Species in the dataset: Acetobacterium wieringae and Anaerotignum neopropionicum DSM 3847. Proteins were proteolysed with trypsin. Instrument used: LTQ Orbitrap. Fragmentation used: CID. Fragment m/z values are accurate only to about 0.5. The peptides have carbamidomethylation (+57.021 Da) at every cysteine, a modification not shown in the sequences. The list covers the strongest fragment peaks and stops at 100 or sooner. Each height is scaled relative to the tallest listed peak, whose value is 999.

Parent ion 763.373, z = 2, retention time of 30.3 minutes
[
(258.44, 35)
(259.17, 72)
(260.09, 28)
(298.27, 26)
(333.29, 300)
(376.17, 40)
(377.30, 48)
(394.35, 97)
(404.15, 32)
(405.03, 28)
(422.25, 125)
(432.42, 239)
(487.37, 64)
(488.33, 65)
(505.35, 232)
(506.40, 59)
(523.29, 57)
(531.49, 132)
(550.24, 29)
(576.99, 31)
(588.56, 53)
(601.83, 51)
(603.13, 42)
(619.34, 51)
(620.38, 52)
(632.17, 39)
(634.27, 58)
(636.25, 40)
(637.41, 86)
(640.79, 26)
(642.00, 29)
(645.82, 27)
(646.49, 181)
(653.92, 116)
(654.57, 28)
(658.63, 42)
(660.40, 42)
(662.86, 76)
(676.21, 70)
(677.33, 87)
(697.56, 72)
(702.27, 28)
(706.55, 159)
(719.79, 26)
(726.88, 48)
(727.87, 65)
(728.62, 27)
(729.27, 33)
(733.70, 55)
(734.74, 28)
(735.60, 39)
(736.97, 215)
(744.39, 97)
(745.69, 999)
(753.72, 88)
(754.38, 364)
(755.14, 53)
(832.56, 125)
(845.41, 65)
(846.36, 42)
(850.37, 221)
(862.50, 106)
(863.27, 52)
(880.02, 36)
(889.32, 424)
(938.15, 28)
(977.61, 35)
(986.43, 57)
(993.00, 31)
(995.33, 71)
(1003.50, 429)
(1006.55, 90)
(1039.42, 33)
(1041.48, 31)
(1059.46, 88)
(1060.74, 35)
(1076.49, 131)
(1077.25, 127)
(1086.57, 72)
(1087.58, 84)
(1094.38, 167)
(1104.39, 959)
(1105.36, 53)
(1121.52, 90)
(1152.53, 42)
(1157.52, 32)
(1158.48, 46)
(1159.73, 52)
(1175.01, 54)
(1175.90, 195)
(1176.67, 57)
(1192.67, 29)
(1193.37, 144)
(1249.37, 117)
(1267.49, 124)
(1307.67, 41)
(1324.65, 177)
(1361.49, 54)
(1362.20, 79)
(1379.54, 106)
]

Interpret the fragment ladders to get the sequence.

The neutral mass is 1524.731 Da for the 2+ precursor at m/z 763.373.

Reading from the C-terminal end, the y series starts at water plus a proton (19.018):
y2 333.29: +314.27 = a gap consistent with K/Q + W
y3 432.42: +99.13 = V
y4 531.49: +99.07 = V
y5 646.49: +115.00 = D
y6 745.69: +99.20 = V
y7 832.56: +86.87 = S
y8 889.32: +56.76 = G
y9 1003.50: +114.18 = N
y10 1104.39: +100.89 = T
y11 1267.49: +163.10 = Y
y12 1324.65: +57.16 = G
Gap from the last y ion to MH+: 201.09 = a gap consistent with N + S

The b ladder begins at 1.007 (a proton) and is read from the N-terminus:
b(n) 259.17: +258.16 = tentatively E + E
b(n) 422.25: +163.08 = Y
b(n) 523.29: +101.04 = T
b(n) 637.41: +114.12 = N
b(n) 995.33: +357.92 = unidentified residues
b(n) 1094.38: +99.05 = V
b(n) 1193.37: +98.99 = V
b(n) 1379.54: +186.17 = W
How far from the last b ion to MH+ minus water? 128.19 = K/Q

These singly charged ions give only part of the sequence: <gap 201.09>GYTNGSVDVVW(K/Q).

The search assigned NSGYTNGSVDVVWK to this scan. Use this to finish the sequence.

NS weighs 201.075, for the gap of 201.09.
Calculated mass 1524.721 Da; observed 1524.731 Da.

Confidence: 0.99
Fragment assignments: 259.17 = b3; 333.29 = y2; 394.35 = a4; 404.15 = b4-H2O; 422.25 = b4; 432.42 = y3; 505.35 = b5-H2O; 506.40 = b5-H2O+i; 523.29 = b5; 531.49 = y4; 619.34 = b6-H2O; 637.41 = b6; 646.49 = y5; 653.92 = y12-H2O^2; 676.21 = b7-H2O; 677.33 = b7-NH3; 706.55 = y13^2; 745.69 = y6; 754.38 = prec-H2O^2; 832.56 = y7; 862.50 = b9-H2O; 889.32 = y8; 995.33 = b10; 1003.50 = y9; 1076.49 = b11-H2O; 1086.57 = y10-H2O; 1087.58 = y10-NH3; 1094.38 = b11; 1104.39 = y10; 1105.36 = y10+i; 1193.37 = b12; 1267.49 = y11; 1307.67 = y12-NH3; 1324.65 = y12; 1379.54 = b13